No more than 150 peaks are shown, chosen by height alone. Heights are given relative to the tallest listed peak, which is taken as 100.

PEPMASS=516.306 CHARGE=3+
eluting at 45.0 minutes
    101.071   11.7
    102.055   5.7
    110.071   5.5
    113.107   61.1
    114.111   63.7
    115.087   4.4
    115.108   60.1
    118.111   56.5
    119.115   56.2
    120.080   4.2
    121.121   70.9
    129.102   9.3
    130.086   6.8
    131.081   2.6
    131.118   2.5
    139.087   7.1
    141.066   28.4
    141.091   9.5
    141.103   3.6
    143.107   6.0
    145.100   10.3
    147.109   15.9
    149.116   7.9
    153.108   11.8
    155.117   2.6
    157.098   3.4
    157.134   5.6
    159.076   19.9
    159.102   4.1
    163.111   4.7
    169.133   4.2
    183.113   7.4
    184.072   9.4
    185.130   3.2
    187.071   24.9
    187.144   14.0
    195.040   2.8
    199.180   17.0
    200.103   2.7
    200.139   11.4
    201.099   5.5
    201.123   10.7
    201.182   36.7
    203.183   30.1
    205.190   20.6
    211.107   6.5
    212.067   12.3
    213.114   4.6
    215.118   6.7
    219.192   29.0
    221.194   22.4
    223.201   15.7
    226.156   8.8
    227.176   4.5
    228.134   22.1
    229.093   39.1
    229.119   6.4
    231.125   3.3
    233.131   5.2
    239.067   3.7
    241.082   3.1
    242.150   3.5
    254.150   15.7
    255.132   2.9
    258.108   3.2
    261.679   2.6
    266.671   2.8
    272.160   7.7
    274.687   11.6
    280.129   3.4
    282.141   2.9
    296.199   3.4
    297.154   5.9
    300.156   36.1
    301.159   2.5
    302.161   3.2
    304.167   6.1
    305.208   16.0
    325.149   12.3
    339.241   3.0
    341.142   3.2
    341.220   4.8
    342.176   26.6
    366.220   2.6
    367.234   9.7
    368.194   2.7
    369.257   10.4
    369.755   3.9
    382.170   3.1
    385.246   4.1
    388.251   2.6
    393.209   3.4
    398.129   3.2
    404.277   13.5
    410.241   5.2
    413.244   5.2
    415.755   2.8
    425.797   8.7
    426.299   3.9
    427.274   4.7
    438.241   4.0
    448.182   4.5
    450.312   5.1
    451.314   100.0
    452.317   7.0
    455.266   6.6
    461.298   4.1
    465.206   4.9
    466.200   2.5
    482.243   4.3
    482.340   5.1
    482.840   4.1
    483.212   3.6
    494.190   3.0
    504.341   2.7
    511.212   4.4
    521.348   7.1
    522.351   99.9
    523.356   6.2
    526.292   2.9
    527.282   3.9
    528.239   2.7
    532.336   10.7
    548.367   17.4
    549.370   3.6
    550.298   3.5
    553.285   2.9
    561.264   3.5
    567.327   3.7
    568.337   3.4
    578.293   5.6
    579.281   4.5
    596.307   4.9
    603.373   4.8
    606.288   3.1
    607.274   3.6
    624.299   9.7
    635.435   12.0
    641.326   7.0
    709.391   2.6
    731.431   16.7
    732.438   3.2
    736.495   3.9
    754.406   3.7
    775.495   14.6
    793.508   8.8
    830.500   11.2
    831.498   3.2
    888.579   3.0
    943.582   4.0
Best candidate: ADLINNLGTIAK(itraq8)
Match probability: 99%
Runners-up: nothing close
PTMs: an iTRAQ 8-plex tag on K12 | Monoisotopic mass: 1545.9033 Da | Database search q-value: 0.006
Fragment assignments: 113.107 is tag reporter; 114.111 is tag reporter; 115.108 is tag reporter; 118.111 is tag reporter; 119.115 is tag reporter; 121.121 is tag reporter; 159.076 is a2+; 187.071 is b2+; 261.679 is y2++; 272.160 is a3+; 282.141 is b3-H2O+; 300.156 is b3+; 301.159 is b3+ 13C; 341.220 is internal LIN; 342.176 is internal INN; 385.246 is a4+; 388.251 is y5-H2O++; 413.244 is b4+; 451.314 is y1+; 452.317 is y1+ 13C; 504.341 is y2-H2O+; 522.351 is y2+; 523.356 is y2+ 13C; 527.282 is b5+; 624.299 is b6-NH3+; 635.435 is y3+; 641.326 is b6+; 736.495 is y4+; 754.406 is b7+; 775.495 is y5-H2O+; 793.508 is y5+; 888.579 is y6-H2O+

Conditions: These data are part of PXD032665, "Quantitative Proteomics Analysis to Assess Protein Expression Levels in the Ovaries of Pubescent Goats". Organism(s): Capra hircus. Sample conditions: strain: Anhui white goat; material: ovary; itraq mix: prepubertal and pubertal ovaries. Proteins were subjected to digestion with trypsin. Mass spectrometer: Q Exactive HF.